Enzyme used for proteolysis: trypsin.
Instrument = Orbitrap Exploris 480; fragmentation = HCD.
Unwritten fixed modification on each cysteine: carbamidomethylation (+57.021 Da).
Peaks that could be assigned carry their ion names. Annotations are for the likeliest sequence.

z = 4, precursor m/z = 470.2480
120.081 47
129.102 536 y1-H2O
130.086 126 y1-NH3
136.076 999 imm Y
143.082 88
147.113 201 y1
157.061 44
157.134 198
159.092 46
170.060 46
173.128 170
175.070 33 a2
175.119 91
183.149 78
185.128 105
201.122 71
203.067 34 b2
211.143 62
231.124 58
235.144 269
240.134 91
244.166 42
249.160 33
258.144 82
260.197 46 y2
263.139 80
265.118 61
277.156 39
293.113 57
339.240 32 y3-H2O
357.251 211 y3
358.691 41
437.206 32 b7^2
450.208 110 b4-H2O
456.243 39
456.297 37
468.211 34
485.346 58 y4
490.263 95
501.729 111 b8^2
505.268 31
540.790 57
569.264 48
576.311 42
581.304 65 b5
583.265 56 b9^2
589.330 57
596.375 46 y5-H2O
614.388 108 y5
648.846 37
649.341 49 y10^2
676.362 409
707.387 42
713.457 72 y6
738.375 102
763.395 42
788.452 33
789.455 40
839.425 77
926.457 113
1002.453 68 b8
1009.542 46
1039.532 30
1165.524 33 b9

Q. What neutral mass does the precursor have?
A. First m/z − 1.00728, then × 4: 1876.963 Da.

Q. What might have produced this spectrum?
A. SDKHLYEEYVEKPLK (firm)

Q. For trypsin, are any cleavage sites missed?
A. The count is 1, after K3.

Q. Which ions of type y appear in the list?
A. y1, y2, y3, y4, y5, y6 and y10.